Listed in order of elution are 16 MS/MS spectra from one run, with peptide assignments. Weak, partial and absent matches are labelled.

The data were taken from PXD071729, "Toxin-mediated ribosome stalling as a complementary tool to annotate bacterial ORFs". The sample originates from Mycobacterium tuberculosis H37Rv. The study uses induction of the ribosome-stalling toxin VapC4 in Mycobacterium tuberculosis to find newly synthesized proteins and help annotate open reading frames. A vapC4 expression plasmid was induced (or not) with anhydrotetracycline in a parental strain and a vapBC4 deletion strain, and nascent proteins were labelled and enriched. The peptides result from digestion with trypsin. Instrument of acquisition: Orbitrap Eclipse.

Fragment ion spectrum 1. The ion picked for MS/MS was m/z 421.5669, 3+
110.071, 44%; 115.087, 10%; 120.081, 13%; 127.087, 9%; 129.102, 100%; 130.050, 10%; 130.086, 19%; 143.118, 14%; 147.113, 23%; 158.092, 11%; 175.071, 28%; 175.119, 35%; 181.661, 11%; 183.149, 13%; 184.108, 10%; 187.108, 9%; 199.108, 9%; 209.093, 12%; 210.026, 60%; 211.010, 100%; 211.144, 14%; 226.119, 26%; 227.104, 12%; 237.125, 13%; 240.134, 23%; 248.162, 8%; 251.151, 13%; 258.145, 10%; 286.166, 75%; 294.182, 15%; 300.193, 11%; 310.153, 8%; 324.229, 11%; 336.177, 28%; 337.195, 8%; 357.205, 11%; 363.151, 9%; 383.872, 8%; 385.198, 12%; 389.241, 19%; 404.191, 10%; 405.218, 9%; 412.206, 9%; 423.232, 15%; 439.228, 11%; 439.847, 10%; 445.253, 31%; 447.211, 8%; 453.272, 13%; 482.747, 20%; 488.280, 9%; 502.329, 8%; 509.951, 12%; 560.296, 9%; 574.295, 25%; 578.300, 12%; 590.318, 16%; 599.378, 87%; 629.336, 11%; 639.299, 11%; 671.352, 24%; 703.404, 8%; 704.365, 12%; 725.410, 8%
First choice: LHATHLAAEATK [strong]
Fragment matches: 129.102: y1-H2O; 110.071: imm(H); 147.113: y1; 130.086: y1-NH3; 590.318: y6; 423.232: b4; 251.151: b2; 560.296: b5; 248.162: y2; 337.195: b6 2+; 383.872: y11 3+; 703.404: y7

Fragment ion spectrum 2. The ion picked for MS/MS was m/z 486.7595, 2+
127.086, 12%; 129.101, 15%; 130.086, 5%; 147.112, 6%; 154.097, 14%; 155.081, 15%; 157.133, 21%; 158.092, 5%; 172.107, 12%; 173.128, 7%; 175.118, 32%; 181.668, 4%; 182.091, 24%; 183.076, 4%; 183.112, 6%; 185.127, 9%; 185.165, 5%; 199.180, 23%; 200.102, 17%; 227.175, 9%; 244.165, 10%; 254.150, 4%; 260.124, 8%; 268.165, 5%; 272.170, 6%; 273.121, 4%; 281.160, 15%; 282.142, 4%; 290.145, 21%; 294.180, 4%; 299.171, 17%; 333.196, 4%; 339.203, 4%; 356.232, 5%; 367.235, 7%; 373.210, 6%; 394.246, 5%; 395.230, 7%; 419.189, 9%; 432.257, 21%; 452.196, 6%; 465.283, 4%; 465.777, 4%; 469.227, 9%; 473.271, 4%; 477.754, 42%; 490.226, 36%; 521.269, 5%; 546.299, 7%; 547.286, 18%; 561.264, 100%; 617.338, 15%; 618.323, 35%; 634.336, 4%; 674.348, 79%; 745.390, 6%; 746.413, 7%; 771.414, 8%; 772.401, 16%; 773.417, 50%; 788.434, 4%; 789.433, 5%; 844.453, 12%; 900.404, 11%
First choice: QAVIAAEDR [very strong]
Fragment matches: 561.264: y5; 674.348: y6; 773.417: y7; 477.754: precursor-H2O 2+; 490.226: y4; 175.118: y1; 182.091: b2-H2O; 157.133: internal-IA-CO; 290.145: y2; 299.171: b3; 200.102: b2; 281.160: b3-H2O; 172.107: a2; 844.453: y8; 419.189: y3; 185.127: internal-IA; 395.230: b4-NH3; 158.092: y1-NH3; 394.246: b4-H2O; 282.142: b3-NH3; 183.076: b2-NH3; 465.283: b5-H2O; 273.121: y2-NH3

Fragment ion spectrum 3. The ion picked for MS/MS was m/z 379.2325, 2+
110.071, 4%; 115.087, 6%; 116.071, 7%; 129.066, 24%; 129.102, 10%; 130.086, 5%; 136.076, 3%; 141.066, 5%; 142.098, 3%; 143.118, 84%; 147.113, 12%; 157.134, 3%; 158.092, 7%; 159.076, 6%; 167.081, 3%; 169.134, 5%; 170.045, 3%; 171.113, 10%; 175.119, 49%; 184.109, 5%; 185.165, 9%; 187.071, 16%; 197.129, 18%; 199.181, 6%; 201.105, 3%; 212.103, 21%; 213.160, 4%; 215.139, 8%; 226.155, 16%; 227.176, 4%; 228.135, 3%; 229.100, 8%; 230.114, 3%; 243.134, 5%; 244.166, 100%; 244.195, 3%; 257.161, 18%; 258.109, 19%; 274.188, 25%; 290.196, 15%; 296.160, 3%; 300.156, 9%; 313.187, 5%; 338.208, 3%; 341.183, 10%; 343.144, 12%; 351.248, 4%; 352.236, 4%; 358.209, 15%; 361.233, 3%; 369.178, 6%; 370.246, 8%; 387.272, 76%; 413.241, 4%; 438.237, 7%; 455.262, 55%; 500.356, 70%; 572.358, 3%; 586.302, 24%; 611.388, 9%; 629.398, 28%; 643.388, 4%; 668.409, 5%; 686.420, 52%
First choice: AGEILVR [very strong]
Fragment matches: 387.272: y3; 500.356: y4; 686.420: y6; 175.119: y1; 629.398: y5; 274.188: y2; 129.066: b2; 258.109: b3; 257.161: y2-NH3; 187.071: internal-GE; 300.156: internal-GEI; 611.388: y5-H2O; 185.165: internal-LV-CO; 370.246: y3-NH3; 215.139: internal-EI-CO; 158.092: y1-NH3; 199.181: internal-IL-CO; 159.076: internal-GE-CO; 668.409: y6-H2O; 243.134: internal-EI; 213.160: internal-LV; 227.176: internal-IL; 413.241: internal-GEIL; 230.114: a3

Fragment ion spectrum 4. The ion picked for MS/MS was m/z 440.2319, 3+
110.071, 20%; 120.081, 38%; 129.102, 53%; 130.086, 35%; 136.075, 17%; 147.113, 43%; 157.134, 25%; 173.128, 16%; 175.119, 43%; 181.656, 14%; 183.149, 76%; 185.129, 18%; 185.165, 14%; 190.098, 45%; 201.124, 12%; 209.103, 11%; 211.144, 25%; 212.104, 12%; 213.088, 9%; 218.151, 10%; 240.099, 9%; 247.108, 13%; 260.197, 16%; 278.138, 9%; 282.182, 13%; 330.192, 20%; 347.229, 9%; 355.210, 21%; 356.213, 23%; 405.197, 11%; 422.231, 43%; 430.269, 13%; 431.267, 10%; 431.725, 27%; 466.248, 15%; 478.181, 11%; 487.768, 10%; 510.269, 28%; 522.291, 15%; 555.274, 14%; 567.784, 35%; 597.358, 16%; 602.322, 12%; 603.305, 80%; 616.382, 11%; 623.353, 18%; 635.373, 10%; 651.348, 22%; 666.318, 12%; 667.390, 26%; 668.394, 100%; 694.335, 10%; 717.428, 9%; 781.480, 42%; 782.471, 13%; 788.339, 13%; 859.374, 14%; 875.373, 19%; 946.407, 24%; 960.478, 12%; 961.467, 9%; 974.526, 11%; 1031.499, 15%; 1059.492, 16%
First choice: IAC(+57.02)GDRDLASLK [very strong]
Fragment matches: 603.305: y11 2+; 129.102: y1-H2O; 147.113: y1; 130.086: y1-NH3; 567.784: y10 2+; 157.134: a2; 185.129: b2; 1059.492: b10; 260.197: y2; 1031.499: a10; 788.339: b7; 201.124: y4-NH3 2+; 974.526: y9; 487.768: y9 2+; 347.229: y3

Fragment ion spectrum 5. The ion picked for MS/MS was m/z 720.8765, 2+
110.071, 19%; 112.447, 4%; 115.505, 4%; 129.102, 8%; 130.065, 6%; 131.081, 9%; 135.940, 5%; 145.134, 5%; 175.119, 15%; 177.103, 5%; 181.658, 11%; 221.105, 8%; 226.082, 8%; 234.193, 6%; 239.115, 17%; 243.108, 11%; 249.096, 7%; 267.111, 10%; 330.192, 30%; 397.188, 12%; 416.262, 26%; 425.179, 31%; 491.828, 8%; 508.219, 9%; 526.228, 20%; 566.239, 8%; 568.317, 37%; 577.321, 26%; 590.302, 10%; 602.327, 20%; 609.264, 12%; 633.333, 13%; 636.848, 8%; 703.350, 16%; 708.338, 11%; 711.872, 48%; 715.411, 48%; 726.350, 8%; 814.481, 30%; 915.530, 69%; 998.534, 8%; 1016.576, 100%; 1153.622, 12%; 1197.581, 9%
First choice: SAEHTTVLADQLR [very strong]
Fragment matches: 1016.576: y9; 915.530: y8; 711.872: precursor-H2O 2+; 715.411: y6; 568.317: y10-H2O 2+; 425.179: b4; 814.481: y7; 577.321: y10 2+; 416.262: y3; 526.228: b5; 602.327: y5; 110.071: imm(H); 239.115: internal-HT; 175.119: y1; 633.333: y11-NH3 2+; 609.264: b6-H2O; 708.338: b7-H2O; 267.111: internal-EH; 131.081: a2; 508.219: b5-H2O; 726.350: b7; 221.105: internal-HT-H2O

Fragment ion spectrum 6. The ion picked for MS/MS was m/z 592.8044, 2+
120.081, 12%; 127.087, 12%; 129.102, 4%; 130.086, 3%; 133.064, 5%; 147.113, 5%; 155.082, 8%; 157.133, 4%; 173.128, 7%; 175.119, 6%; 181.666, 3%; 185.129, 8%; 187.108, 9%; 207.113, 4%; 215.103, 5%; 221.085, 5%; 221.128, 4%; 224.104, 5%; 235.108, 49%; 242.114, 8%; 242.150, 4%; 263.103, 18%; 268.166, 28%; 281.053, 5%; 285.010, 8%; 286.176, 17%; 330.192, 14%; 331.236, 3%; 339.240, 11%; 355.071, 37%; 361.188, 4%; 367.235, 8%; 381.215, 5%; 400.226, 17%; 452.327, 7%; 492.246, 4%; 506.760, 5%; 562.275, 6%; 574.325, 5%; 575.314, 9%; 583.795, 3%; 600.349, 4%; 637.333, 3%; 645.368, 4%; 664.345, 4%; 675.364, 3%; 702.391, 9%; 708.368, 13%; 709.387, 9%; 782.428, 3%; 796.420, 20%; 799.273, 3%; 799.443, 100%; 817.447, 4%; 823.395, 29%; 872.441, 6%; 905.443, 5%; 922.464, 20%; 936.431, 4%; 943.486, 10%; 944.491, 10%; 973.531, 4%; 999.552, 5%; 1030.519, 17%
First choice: GPSFSSYQALK [very strong]
Fragment matches: 796.420: y7; 1030.519: y9; 127.087: a2; 120.081: imm(F); 944.491: y8 isotope; 943.486: y8; 709.387: y6; 242.114: b3; 155.082: b2; 506.760: y9-H2O 2+; 147.113: y1; 224.104: b3-H2O; 129.102: y1-H2O; 130.086: y1-NH3; 583.795: precursor-H2O 2+; 331.236: y3
Another precursor seems to contribute: LATVPGGLSAAAR, 2+, precursor 592.34. Ions: 175.119: y1; 185.129: b2; 286.176: b3; 645.368: y7; 702.391: y8; 799.443: y9; 999.552: y11

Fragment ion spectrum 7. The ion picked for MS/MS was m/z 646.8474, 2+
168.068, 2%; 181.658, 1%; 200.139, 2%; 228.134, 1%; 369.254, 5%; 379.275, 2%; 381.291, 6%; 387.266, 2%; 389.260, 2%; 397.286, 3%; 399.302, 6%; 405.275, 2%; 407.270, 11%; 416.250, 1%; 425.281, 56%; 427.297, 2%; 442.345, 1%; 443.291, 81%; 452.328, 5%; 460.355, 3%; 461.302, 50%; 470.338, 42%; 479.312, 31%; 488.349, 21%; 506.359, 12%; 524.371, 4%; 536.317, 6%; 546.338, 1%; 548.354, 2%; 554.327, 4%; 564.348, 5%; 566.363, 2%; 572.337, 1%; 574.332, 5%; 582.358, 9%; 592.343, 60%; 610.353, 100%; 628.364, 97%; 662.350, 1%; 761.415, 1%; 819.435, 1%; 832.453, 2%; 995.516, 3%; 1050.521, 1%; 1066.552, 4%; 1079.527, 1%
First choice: TTQQAEVAAVFK [weak]
Fragment matches: no ion series assigned

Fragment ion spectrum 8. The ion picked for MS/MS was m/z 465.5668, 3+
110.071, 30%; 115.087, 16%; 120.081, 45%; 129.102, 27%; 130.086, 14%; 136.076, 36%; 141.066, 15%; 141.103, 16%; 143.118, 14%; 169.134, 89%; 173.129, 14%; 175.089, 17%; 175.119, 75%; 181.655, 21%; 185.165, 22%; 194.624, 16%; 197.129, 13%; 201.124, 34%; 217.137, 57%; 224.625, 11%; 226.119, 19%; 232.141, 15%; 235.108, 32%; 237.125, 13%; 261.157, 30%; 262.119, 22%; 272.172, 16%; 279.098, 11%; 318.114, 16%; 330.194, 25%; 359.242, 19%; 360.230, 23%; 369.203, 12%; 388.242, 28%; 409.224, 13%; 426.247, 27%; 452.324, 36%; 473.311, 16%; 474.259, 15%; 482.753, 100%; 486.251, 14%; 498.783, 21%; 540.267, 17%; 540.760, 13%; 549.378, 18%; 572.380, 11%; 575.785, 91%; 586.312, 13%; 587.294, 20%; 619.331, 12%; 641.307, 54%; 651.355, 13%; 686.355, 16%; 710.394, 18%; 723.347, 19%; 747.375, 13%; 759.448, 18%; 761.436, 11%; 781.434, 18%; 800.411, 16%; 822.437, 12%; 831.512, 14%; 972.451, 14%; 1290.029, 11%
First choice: IMADFNVTDGRR [very strong]
Fragment matches: 482.753: y8 2+; 575.785: y10 2+; 175.119: y1; 217.137: a2; 641.307: y11 2+; 120.081: imm(F); 388.242: y3; 587.294: y5-NH3; 540.267: y9 2+; 194.624: y3 2+; 800.411: y7-NH3; 686.355: y6-NH3; 318.114: internal-MAD; 486.251: y4-NH3; 409.224: y7 2+; 586.312: y5-H2O

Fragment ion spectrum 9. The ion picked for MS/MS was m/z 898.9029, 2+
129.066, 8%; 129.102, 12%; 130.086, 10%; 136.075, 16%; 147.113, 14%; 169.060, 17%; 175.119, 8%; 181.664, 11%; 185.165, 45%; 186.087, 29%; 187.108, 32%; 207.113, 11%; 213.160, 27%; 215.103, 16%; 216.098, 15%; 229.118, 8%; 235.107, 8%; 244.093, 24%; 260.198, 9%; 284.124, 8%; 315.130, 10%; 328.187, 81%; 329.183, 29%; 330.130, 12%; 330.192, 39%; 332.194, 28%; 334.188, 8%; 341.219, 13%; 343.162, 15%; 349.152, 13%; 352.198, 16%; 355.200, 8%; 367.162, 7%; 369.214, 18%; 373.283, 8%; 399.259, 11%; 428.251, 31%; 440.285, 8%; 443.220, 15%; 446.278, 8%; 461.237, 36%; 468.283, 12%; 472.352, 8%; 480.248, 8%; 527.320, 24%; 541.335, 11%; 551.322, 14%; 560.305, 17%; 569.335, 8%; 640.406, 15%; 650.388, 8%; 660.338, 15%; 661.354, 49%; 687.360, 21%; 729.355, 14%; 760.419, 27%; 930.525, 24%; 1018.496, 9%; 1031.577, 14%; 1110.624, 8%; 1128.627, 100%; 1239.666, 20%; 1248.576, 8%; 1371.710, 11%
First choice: GQYAETEEEADQWLK [strong]
Fragment matches: 186.087: b2; 169.060: b2-NH3; 136.075: imm(Y); 147.113: y1; 349.152: b3; 129.102: y1-H2O; 130.086: y1-NH3; 260.198: y2; 1018.496: y8; 446.278: y3; 1248.576: y10
Another precursor seems to contribute: VLDVDQPTGLVTVEGGAK, 2+, precursor 899.49. Ions: 213.160: b2; 328.187: b3; 332.194: y4; 461.237: y5; 560.305: y6; 661.354: y7; 760.419: y8; 930.525: y10; 1031.577: y11; 1128.627: y12; 1371.710: y14

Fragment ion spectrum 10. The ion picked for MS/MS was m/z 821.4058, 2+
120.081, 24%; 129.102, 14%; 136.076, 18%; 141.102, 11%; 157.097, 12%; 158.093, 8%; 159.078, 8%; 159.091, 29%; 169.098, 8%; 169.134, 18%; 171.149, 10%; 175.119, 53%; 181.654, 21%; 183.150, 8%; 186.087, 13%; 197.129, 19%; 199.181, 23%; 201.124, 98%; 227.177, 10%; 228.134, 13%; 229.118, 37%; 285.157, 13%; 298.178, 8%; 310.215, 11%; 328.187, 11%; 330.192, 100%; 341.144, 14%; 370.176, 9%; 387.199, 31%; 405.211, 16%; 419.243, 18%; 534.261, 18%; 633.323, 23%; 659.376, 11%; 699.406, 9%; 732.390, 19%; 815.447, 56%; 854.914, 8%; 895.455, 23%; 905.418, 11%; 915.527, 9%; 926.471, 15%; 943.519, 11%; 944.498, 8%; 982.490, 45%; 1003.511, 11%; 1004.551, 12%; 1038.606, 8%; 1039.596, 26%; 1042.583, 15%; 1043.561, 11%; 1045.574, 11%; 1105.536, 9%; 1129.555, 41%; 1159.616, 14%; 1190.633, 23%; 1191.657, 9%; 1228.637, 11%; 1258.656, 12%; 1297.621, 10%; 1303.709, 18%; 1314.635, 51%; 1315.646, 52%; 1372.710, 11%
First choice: DIVGQFSYVVETER [strong]
Fragment matches: 201.124: a2; 175.119: y1; 1315.646: y11 isotope; 1314.635: y11; 982.490: y8; 1129.555: y9; 229.118: b2; 387.199: y3-H2O; 120.081: imm(F); 895.455: y7; 633.323: y5; 732.390: y6; 136.076: imm(Y); 405.211: y3; 129.102: internal-VG-CO; 186.087: internal-GQ; 285.157: internal-VGQ; 157.097: internal-VG; 328.187: b3; 1297.621: y11-NH3; 158.093: y1-NH3

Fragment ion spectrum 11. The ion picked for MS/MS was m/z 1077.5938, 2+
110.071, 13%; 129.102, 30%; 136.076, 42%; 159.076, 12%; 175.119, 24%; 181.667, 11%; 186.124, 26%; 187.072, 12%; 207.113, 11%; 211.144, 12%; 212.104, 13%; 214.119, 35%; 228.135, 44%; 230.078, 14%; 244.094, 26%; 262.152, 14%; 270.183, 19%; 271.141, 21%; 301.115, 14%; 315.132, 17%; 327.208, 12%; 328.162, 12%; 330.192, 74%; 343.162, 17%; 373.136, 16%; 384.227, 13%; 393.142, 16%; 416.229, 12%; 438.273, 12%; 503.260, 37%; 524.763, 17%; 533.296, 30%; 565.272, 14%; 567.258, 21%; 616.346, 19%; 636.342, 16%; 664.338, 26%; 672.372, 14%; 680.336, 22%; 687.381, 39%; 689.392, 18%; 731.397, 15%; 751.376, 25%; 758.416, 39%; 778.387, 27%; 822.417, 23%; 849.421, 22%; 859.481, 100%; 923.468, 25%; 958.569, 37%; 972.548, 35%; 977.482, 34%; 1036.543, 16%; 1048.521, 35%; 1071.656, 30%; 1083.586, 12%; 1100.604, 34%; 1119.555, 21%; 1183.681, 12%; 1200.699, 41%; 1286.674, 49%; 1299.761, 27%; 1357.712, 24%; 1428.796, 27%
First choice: GVINVNEEVEIVGIRPSTTK [strong]
Fragment matches: 1200.699: y11; 958.569: y9; 129.102: a2; 1071.656: y10; 533.296: y5; 1299.761: y12; 1428.796: y13; 270.183: b3; 689.392: y6; 672.372: y6-NH3; 384.227: b4; 1183.681: y11-NH3
Another precursor seems to contribute: VNEALHNAQAAASAYNDAAGEQLTAALSAM(+15.99)SR, 3+, precursor 1078.18. Ions: 175.119: y1; 214.119: b2; 262.152: y2; 343.162: b3; 567.258: y5; 751.376: y7; 778.387: b7; 822.417: y8; 849.421: b8; 923.468: y9; 977.482: b9; 1036.543: y10; 1048.521: b10; 1119.555: b11

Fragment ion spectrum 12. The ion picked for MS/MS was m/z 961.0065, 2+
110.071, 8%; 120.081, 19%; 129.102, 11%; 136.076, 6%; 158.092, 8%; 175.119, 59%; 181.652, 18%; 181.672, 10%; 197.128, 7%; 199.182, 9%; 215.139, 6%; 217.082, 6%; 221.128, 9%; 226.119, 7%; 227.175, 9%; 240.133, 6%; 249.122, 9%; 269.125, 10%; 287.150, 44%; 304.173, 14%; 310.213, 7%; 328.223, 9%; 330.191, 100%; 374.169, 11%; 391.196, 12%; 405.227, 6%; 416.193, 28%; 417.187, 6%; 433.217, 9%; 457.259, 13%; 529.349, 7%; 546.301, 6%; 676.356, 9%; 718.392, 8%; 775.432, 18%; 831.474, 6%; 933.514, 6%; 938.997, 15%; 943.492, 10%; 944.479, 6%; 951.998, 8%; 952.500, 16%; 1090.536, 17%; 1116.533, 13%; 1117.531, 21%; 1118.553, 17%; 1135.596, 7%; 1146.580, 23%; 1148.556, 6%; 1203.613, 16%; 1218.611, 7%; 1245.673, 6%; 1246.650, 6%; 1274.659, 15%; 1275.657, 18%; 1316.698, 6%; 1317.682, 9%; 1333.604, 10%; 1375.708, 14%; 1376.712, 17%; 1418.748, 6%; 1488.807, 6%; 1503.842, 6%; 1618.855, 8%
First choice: FREITALEGEVATLSER [very strong]
Fragment matches: 175.119: y1; 287.150: b2-NH3; 416.193: b3-NH3; 1146.580: b10; 120.081: imm(F); 1275.657: y12 isotope; 775.432: y7; 1090.536: y10; 1376.712: y13 isotope; 1203.613: y11; 952.500: precursor-NH3 2+; 1274.659: y12; 1375.708: y13; 304.173: b2; 391.196: y3; 374.169: y3-NH3; 943.492: b8-NH3; 433.217: b3; 676.356: y6; 718.392: b6; 158.092: y1-NH3; 951.998: precursor-H2O 2+; 197.128: internal-IT-H2O; 1316.698: b12; 546.301: b4; 944.479: y9-NH3; 831.474: b7; 217.082: internal-SE; 1488.807: y14; 215.139: internal-IT; 405.227: a3

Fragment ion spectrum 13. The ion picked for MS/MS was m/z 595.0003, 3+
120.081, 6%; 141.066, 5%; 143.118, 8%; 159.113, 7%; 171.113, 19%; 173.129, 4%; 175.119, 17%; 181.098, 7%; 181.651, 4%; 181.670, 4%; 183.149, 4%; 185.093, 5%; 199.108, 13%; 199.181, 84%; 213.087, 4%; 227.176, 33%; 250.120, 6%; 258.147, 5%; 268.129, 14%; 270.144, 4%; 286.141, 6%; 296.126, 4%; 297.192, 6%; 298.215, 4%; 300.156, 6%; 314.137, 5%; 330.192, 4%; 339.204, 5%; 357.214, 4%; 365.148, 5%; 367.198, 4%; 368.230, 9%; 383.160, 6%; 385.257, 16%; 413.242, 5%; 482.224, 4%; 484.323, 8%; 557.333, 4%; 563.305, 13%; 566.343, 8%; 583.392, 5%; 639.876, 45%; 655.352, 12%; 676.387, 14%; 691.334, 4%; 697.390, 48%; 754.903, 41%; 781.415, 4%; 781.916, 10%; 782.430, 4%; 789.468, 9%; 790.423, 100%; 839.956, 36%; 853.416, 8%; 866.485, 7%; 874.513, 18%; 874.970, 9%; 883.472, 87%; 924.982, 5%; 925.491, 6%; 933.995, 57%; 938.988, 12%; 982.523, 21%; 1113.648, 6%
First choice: GLEEQLPGGILLSTVEK [strong]
Fragment matches: 171.113: b2; 676.387: y6; 563.305: y5; 789.468: y7; 143.118: a2; 300.156: b3; 1113.648: y11; 258.147: y2-H2O; 357.214: y3-H2O; 557.333: y11 2+
Another precursor seems to contribute: LLADPTSVADDFTRPGHVVPLR, 4+, precursor 594.82. Ions: 175.119: y1; 227.176: b2; 298.215: b3; 385.257: y3; 413.242: b4; 484.323: y4; 583.392: y5

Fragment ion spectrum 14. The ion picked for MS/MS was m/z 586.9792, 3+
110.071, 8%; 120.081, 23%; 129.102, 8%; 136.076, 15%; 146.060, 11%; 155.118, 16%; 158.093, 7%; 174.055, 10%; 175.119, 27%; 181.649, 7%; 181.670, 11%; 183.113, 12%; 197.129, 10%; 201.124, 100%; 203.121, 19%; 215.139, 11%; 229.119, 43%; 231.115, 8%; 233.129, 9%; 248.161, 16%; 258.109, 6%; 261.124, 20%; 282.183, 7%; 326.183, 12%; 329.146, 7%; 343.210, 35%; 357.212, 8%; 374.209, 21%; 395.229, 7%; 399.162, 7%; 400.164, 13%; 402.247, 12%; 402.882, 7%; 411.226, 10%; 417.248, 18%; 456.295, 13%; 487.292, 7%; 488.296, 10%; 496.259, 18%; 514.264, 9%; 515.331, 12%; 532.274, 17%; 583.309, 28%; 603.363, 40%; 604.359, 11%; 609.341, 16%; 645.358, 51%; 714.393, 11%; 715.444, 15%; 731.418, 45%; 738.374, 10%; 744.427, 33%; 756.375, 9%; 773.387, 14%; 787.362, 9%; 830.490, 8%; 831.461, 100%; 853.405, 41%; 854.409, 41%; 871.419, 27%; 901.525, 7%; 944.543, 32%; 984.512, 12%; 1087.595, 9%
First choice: VMAADAIDAAVQFIPAR [very strong]
Fragment matches: 731.418: y6; 603.363: y5; 343.210: y3; 175.119: y1; 120.081: imm(F); 203.121: a2; 456.295: y4; 326.183: y3-NH3; 714.393: y6-NH3; 787.362: b8; 1087.595: y10; 830.490: y7; 231.115: b2; 901.525: y8; 282.183: internal-IPA; 329.146: internal-AADA; 158.093: y1-NH3; 258.109: internal-AAD
Another precursor seems to contribute: DLLSVLDIER, 2+, precursor 586.83. Ions: 229.119: b2; 417.248: y3; 532.274: y4; 645.358: y5; 744.427: y6; 831.461: y7; 944.543: y8

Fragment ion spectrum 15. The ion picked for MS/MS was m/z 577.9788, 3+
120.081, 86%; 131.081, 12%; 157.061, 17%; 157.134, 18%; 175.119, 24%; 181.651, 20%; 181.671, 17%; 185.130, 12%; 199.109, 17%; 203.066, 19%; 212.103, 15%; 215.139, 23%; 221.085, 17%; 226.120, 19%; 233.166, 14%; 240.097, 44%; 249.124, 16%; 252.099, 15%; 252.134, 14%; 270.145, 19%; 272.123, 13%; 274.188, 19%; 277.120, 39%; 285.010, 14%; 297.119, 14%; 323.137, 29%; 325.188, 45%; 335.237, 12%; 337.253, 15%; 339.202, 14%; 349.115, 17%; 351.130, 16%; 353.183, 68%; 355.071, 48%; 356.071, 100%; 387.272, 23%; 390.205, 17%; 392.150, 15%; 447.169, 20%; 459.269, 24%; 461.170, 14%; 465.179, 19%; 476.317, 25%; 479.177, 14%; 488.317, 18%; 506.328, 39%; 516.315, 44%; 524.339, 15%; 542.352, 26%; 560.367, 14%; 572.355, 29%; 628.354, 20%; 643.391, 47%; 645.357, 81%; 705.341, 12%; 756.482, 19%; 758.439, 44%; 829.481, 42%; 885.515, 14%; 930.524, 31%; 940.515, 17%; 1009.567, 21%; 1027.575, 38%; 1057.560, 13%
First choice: SDFELLPTAIEEIVR [very strong]
Fragment matches: 120.081: imm(F); 645.357: y5; 758.439: y6; 516.315: y4; 829.481: y7; 1027.575: y9; 930.524: y8; 175.119: y1; 387.272: y3; 1009.567: y9-H2O; 203.066: b2; 274.188: y2; 270.145: internal-PTA; 390.205: internal-FEL; 479.177: b4; 252.134: internal-PTA-H2O; 461.170: b4-H2O; 705.341: b6

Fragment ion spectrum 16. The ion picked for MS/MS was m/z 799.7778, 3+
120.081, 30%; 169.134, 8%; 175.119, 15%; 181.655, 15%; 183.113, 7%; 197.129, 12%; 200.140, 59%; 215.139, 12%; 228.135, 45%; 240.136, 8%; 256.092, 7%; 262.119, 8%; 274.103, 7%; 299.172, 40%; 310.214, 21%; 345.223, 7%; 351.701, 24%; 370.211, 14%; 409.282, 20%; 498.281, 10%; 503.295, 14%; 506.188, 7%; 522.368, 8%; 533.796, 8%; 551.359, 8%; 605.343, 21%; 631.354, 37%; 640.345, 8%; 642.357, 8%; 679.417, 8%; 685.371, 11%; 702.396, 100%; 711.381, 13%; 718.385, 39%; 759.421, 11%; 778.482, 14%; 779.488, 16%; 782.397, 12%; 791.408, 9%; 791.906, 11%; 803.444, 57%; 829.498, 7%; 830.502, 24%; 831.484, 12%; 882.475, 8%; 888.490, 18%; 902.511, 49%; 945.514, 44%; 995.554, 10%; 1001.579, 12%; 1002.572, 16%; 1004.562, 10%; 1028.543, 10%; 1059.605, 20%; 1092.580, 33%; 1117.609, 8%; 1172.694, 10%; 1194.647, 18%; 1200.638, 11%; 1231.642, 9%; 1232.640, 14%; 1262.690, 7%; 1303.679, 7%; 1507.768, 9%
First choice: NIAAPVLVIGFADDVVTPPYLGR [very strong]
Fragment matches: 702.396: y6; 200.140: a2; 803.444: y7; 902.511: y8; 228.135: b2; 299.172: b3; 120.081: imm(F); 351.701: y6 2+; 605.343: y5; 310.214: internal-PVL; 409.282: internal-PVLV; 175.119: y1; 370.211: b4; 778.482: b8; 1232.640: y11 isotope; 1001.579: y9; 197.129: internal-PV; 685.371: y6-NH3; 1231.642: y11; 679.417: b7; 240.136: internal-AAP; 169.134: internal-PV-CO; 522.368: internal-PVLVI; 345.223: y3